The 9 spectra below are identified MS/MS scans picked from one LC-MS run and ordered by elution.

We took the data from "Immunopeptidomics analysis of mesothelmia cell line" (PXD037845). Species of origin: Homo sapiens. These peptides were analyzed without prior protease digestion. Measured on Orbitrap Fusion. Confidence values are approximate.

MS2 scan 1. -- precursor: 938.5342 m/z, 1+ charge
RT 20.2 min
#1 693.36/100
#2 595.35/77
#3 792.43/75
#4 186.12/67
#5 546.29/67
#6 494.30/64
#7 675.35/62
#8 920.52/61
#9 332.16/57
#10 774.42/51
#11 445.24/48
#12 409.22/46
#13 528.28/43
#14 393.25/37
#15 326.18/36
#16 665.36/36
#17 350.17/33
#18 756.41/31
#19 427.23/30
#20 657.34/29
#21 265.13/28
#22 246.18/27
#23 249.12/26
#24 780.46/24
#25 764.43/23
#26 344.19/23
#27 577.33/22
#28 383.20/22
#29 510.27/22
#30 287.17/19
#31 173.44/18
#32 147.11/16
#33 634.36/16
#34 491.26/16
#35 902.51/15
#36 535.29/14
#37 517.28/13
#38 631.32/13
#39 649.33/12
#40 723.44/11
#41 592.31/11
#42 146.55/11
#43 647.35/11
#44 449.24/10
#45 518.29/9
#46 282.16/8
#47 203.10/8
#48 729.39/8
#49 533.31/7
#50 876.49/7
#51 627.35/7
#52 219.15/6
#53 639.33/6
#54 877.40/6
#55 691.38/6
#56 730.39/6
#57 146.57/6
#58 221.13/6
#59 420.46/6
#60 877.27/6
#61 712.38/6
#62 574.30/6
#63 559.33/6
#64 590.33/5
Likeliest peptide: GTGKTTFVK (confidence 99%)
Modifications: none
Error: +3.9 ppm
Matched intensity: 73%
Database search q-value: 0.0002
Residues whose order the peaks leave open: G1-T2
Assignments:
ion	m/z
y1	147.11
internal-GK	186.12
internal-TT	203.10
internal-TF-CO	221.13
y2	246.18
internal-TF	249.12
internal-TGK	287.17
b4-H2O	326.18
internal-TTF-H2O	332.16
b4	344.19
internal-TTF	350.17
y3	393.25
b5-H2O	427.23
b5	445.24
internal-TTFV	449.24
y4	494.30
a6	518.29
b6-H2O	528.28
b6	546.29
y5-H2O	577.33
y5	595.35
a7	665.36
b7-H2O	675.35
b7	693.36
y6	723.44
a8	764.43
b8-H2O	774.42
y7	780.46
b8	792.43
prec-H2O	920.52

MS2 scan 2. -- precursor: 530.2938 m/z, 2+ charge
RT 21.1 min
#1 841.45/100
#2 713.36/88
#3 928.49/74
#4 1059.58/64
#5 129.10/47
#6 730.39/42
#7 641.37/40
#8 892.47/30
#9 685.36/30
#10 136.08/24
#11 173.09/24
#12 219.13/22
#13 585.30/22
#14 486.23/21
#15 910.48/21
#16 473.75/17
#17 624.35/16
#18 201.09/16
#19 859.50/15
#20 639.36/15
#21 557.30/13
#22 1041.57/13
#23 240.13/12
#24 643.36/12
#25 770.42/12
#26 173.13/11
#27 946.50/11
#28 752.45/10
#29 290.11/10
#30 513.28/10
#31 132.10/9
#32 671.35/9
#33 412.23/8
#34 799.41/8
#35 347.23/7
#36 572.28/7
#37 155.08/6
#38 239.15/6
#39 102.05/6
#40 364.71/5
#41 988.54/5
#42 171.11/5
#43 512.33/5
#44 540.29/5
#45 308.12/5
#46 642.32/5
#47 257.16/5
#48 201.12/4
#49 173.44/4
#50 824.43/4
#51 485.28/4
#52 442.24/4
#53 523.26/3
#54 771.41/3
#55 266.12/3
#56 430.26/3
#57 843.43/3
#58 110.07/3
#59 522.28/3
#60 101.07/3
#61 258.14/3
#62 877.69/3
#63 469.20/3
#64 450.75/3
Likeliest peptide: AEERVQKSL (confidence 99%)
Modifications: none
Error: +1.0 ppm
Matched intensity: 57%
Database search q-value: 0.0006
Residues whose order the peaks leave open: E3-R4
Assignments:
ion	m/z
Q immonium	101.07
E immonium	102.05
y1	132.10
a2	173.09
b2	201.09
y2-H2O	201.12
y2	219.13
internal-QK	257.16
y3	347.23
y7(2+)	430.26
b4-NH3	469.20
b4	486.23
internal-RVQK	512.33
internal-ERVQ	513.28
a5	557.30
b5	585.30
a6	685.36
b6	713.36
b7-NH3	824.43
b7	841.45
y7	859.50
b8-H2O	910.48
b8	928.49
y8	988.54
prec	1059.58

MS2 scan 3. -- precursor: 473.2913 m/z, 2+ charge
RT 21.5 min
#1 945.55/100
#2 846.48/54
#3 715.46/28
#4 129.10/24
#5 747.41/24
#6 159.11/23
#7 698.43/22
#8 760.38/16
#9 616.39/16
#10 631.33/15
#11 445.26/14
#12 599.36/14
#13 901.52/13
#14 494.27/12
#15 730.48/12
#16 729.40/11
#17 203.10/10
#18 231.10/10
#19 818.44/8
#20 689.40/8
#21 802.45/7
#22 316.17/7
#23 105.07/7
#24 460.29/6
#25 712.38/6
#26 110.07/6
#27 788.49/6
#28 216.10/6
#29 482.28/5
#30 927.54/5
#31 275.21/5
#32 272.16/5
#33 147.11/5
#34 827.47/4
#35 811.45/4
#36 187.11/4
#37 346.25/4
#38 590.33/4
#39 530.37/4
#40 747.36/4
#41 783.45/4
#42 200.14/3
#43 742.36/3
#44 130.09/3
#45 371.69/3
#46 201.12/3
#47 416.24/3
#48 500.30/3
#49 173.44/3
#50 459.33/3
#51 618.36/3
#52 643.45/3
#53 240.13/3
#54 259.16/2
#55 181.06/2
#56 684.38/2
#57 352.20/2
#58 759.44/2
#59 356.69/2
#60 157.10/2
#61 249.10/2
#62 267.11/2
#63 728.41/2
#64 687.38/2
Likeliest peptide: SQSLALAKK (confidence 90%)
Modifications: none
Error: +2.7 ppm
Matched intensity: 11%
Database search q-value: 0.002
Residues whose order the peaks leave open: S1-Q2
Assignments:
ion	m/z
y1-H2O	129.10
y1-NH3	130.09
y1	147.11
b2	216.10
y2	275.21
y3	346.25
y4	459.33
y5	530.37
y6	643.45
y7	730.48

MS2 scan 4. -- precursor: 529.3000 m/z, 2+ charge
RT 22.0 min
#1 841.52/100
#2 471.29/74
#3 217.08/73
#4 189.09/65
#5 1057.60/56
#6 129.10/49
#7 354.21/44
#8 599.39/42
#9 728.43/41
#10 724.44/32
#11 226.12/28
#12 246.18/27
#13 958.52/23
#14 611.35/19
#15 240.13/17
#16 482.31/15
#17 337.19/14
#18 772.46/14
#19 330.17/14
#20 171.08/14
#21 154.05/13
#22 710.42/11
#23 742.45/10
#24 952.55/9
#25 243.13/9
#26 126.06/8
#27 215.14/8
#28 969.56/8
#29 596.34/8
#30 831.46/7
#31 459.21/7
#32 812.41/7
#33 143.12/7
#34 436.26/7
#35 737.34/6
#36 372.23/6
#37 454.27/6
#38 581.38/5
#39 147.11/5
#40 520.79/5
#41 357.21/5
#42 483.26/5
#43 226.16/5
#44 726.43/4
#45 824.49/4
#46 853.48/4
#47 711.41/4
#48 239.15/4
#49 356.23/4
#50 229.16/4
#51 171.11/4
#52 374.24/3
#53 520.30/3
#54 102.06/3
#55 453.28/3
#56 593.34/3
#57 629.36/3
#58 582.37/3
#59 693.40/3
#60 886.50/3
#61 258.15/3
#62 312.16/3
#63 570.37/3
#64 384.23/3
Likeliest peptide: SELEKPQKV (confidence 99%)
Modifications: none
Error: +3.7 ppm
Matched intensity: 71%
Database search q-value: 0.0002
Residues whose order the peaks leave open: S1-E2, K8-V9
Assignments:
ion	m/z
E immonium	102.06
a2	189.09
internal-EL-CO	215.14
b2	217.08
internal-PQ	226.12
internal-KP	226.16
y2-NH3	229.16
internal-EK-H2O	240.13
internal-EL	243.13
y2	246.18
internal-EK	258.15
b3-H2O	312.16
b3	330.17
internal-KPQ	354.21
y3-H2O	356.23
y3-NH3	357.21
y3	374.24
y4-H2O	453.28
y4-NH3	454.27
b4	459.21
y4	471.29
internal-KPQK	482.31
internal-EKPQ	483.26
prec-H2O(2+)	520.30
prec-NH3(2+)	520.79
y5-NH3	582.37
y5	599.39
y6-H2O	710.42
y6-NH3	711.41
y6	728.43
b7	812.41
y7-NH3	824.49
y7	841.52
y8-H2O	952.55
prec	1057.60

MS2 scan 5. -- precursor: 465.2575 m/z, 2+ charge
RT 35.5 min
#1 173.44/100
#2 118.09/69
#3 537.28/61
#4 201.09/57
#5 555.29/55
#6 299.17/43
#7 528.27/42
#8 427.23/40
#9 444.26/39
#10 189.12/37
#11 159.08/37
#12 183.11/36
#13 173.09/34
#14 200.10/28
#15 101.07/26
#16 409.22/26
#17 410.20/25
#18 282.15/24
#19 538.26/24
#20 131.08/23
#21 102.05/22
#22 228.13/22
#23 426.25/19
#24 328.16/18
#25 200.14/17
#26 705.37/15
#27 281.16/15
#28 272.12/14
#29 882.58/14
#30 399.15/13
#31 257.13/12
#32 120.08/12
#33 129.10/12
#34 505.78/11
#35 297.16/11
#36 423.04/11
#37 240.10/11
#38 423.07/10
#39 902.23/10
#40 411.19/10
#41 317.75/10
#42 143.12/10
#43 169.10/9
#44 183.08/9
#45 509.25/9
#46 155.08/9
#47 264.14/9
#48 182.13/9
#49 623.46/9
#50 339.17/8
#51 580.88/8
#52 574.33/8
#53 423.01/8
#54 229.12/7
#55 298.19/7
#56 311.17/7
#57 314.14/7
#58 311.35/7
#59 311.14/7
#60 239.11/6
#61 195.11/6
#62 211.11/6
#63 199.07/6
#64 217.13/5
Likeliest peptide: QVAQQVSAV (confidence 99%)
Modifications: none
Error: +2.9 ppm
Matched intensity: 39%
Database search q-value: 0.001
Residues whose order the peaks leave open: Q1-V2, V6-S7
Assignments:
ion	m/z
a1	101.07
y1	118.09
y2	189.12
a2	200.14
b2-NH3	211.11
b2	228.13
b3-H2O	281.16
b3-NH3	282.15
b3	299.17
internal-AQQ	328.16
b4-H2O	409.22
b4-NH3	410.20
b4	427.23
b5-H2O	537.28
b5-NH3	538.26
b5	555.29

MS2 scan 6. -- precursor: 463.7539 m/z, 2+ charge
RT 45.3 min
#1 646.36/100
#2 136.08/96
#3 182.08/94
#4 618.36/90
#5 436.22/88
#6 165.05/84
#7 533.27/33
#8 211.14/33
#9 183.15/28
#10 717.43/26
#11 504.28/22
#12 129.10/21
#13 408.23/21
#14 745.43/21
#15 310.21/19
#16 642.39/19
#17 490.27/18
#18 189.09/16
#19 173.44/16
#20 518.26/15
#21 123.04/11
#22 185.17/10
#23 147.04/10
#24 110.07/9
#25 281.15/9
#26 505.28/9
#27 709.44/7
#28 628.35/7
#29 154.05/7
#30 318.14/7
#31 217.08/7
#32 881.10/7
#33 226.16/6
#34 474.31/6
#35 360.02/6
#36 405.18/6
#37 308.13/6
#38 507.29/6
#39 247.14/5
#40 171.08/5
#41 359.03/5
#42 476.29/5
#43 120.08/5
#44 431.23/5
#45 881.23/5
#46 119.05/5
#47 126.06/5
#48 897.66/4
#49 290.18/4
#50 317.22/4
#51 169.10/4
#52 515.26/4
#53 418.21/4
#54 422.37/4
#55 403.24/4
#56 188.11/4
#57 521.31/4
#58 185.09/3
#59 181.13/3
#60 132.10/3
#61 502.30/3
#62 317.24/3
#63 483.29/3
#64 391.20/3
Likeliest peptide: KSGYPLVY (confidence 98%)
Modifications: none
Error: +2.5 ppm
Matched intensity: 64%
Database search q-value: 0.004
Residues whose order the peaks leave open: K1-Y4
Assignments:
ion	m/z
Y immonium	136.08
y1	182.08
internal-PL-CO	183.15
internal-PL	211.14
y2	281.15
internal-SGY	308.13
internal-PLV	310.21
internal-GYP	318.14
internal-SGYP	405.18
a4	408.23
b4-H2O	418.21
internal-GYPL	431.23
b4	436.22
a5	505.28
b5-H2O	515.26
b5	533.27
a6	618.36
b6-H2O	628.35
b6	646.36
a7	717.43
b7	745.43

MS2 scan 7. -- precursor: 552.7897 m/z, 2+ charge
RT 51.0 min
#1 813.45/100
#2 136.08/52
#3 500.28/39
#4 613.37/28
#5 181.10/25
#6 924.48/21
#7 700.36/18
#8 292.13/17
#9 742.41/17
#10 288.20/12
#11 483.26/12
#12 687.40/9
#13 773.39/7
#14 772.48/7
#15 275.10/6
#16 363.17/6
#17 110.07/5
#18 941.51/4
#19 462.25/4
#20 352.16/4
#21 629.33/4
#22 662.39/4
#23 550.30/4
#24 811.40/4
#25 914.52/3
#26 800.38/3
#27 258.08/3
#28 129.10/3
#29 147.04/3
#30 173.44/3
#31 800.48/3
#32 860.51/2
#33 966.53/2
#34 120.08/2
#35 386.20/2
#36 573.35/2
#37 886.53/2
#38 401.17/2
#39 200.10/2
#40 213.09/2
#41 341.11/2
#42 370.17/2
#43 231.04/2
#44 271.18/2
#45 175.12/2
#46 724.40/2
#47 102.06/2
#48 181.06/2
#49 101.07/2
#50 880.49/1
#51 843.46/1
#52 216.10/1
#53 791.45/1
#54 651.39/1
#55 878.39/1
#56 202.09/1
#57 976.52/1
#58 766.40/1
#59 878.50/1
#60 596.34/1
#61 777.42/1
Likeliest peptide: YQAEIPDRL (confidence 99%)
Modifications: none
Error: +3.4 ppm
Matched intensity: 69%
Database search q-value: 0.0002
Residues whose order the peaks leave open: P6-D7, R8-L9
Assignments:
ion	m/z
Q immonium	101.07
E immonium	102.06
Y immonium	136.08
internal-QA	200.10
internal-PD	213.09
y2-NH3	271.18
b2-NH3	275.10
y2	288.20
b2	292.13
b3	363.17
y3-NH3	386.20
y8-H2O(2+)	462.25
y4-NH3	483.26
y4	500.28
y5-NH3	596.34
y5	613.37
y6-H2O	724.40
y6	742.41
y7	813.45
y8-NH3	924.48
y8	941.51

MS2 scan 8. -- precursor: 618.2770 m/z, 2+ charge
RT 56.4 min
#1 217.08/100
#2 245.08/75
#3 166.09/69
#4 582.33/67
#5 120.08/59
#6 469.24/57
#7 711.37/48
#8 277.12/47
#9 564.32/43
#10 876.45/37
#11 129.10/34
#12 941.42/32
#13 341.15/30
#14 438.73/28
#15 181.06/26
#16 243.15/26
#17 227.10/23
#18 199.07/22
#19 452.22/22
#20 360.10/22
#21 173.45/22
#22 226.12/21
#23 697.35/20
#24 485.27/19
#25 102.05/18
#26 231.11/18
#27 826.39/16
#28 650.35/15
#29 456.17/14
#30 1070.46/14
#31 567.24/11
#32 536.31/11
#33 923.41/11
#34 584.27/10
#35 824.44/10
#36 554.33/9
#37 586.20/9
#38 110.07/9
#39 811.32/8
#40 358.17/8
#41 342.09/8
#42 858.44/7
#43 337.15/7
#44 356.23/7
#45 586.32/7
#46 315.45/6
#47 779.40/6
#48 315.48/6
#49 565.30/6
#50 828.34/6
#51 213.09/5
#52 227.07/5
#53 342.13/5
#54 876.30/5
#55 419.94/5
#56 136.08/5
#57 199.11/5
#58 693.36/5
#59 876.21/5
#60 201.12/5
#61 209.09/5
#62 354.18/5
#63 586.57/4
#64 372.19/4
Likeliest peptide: DEDPENKIEF (confidence 99%)
Modifications: none
Error: +3.3 ppm
Matched intensity: 71%
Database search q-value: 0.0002
Residues whose order the peaks leave open: D1-E2
Assignments:
ion	m/z
E immonium	102.05
F immonium	120.08
y1	166.09
internal-PE-CO	199.11
internal-PE-H2O	209.09
internal-DP	213.09
a2	217.08
b2-H2O	227.07
internal-PE	227.10
internal-NK	243.15
b2	245.08
y2-H2O	277.12
internal-PEN	341.15
b3-H2O	342.09
internal-EDP	342.13
internal-ENK-H2O	354.18
internal-NKI	356.23
b3	360.10
internal-ENK	372.19
y7(2+)	438.73
internal-DPEN	456.17
internal-PENK	469.24
internal-ENKI	485.27
y4	536.31
internal-PENKI	582.33
b5	586.20
y5	650.35
internal-PENKIE	711.37
y6	779.40
b7-NH3	811.32
b7	828.34
y7-H2O	858.44
y7	876.45
b8-H2O	923.41
b8	941.42
b9	1070.46

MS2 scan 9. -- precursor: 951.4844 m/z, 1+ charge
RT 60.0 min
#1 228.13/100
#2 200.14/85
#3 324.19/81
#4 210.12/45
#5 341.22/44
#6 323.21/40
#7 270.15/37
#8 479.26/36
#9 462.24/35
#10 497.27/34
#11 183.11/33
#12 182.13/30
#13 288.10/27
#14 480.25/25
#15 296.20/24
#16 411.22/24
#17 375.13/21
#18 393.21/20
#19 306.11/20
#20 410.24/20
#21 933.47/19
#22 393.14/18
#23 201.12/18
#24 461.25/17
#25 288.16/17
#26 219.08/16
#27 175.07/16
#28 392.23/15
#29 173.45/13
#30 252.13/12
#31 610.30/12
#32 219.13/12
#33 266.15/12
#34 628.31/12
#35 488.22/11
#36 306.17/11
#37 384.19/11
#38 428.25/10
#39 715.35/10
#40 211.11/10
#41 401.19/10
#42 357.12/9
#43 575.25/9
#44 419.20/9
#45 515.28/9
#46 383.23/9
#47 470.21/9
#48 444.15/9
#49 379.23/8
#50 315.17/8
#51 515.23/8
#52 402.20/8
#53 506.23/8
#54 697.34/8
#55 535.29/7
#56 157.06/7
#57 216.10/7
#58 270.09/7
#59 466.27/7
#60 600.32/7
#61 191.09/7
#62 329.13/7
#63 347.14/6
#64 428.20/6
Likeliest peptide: QVISSMSSL (confidence 99%)
Modifications: none
Error: +3.0 ppm
Matched intensity: 41%
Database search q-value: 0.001
Residues whose order the peaks leave open: Q1-V2, S8-L9
Assignments:
ion	m/z
a2	200.14
y2-H2O	201.12
y2	219.13
b2	228.13
internal-SSM-H2O	288.10
y3-H2O	288.16
internal-SSM	306.11
y3	306.17
b3	341.22
internal-SSMS	393.14
b4-H2O	410.24
b4-NH3	411.22
y4-H2O	419.20
b4	428.25
b5-H2O	497.27
y5-H2O	506.23
b5	515.28
b6-H2O	628.31
b7-H2O	715.35
prec-H2O	933.47